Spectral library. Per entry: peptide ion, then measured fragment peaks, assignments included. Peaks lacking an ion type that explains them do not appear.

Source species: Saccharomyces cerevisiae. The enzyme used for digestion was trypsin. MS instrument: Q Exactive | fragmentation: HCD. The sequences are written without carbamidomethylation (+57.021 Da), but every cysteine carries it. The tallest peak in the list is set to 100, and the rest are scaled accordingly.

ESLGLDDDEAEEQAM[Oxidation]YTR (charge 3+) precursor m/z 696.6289
175.119;27 y(1)
199.070;17 b(2)-18
217.082;11 b(2)
276.167;27 y(2)
312.154;28 b(3)-18
346.091;13 internal-DDD
369.178;37 b(4)-18
399.222;15 internal-LGLD
439.232;52 y(3)
482.261;14 b(5)-18
522.265;19 y(4)-64
586.264;36 y(4)
593.304;36 y(5)-64
657.304;100 y(5)
785.365;54 y(6)
914.404;36 y(7)
974.392;18 b(9)
1025.426;14 y(8)-18
1043.442;29 y(8)
1045.430;23 b(10)
Conf.: near certain

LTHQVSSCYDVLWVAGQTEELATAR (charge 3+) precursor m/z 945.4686
197.128;6 b(2)-18
200.140;7 internal-QV-28
228.134;7 internal-QV
258.162;8 internal-WV-28
286.155;9 internal-WV
300.170;8 internal-LW
347.205;13 y(3)
418.242;17 y(4)
531.330;7 y(5)
579.328;12 b(5)
596.259;24 b(10)^2
637.285;8 b(11)-17^2
645.793;16 b(11)^2
660.368;12 y(6)
789.413;14 y(7)
795.379;8 b(13)^2
795.881;11 b(13)^2 M+1
844.910;7 b(14)^2
890.460;25 y(8)
1001.494;7 y(9)-17
1057.542;7 y(10)-18
1058.517;7 y(10)-17
1075.539;100 y(10)
1129.540;8 y(11)-17
1146.577;92 y(11)
1191.522;19 b(10)
1245.651;40 y(12)
1290.581;27 b(11)
1403.665;44 b(12)
1431.716;20 y(13)
Conf.: near certain

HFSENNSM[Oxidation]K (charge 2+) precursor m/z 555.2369
84.045;18 Imm-E-18
84.082;39 Imm-K-17
87.056;6 Imm-N
102.056;5 Imm-E
110.072;100 Imm-H
129.103;57 y(1)-18
130.086;8 y(1)-17
147.113;19 y(1)
257.140;26 a(2)
285.135;39 b(2)
294.147;5 y(2)
372.164;4 b(3)
381.180;7 y(3)
408.672;5 b(7)^2
495.215;4 y(4)
523.240;79 precursor-64^2
546.243;20 precursor-18^2
674.306;4 y(6)-64
729.296;5 b(6)
761.347;24 y(7)-64
825.338;21 y(7)
908.414;18 y(8)-64
972.407;10 y(8)
Conf.: near certain

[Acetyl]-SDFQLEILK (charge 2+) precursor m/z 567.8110
84.045;11 Imm-E-18
84.082;13 Imm-K-17
86.097;52 Imm-L/I
88.040;13 Imm-D
101.071;10 Imm-Q
102.055;8 a(1)
120.081;100 Imm-F
129.103;16 y(1)-18
130.087;14 y(1)-17
147.113;27 y(1)
227.067;14 b(2)-18
260.197;11 y(2)
276.134;7 internal-FQ
363.228;6 y(6)-18^2
364.149;7 a(3)
373.280;11 y(3)
392.144;12 b(3)
502.322;15 y(4)
615.410;25 y(5)
633.288;10 b(5)
726.443;10 y(6)-17
743.462;16 y(6)
890.524;9 y(7)
1005.556;7 y(8)
Conf.: very likely

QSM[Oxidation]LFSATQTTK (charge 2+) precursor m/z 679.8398
101.072;12 a(1)
120.081;26 Imm-F
129.102;21 y(1)-18
130.087;11 y(1)-17
147.113;17 y(1)
216.098;13 b(2)
248.162;7 y(2)
346.107;59 b(3)-17
349.210;13 y(3)
459.190;13 b(4)-17
578.315;21 y(5)
649.352;13 y(6)
670.831;100 precursor-18^2
736.384;79 y(7)
883.452;63 y(8)
996.540;17 y(9)
1143.563;8 y(10)
Conf.: near certain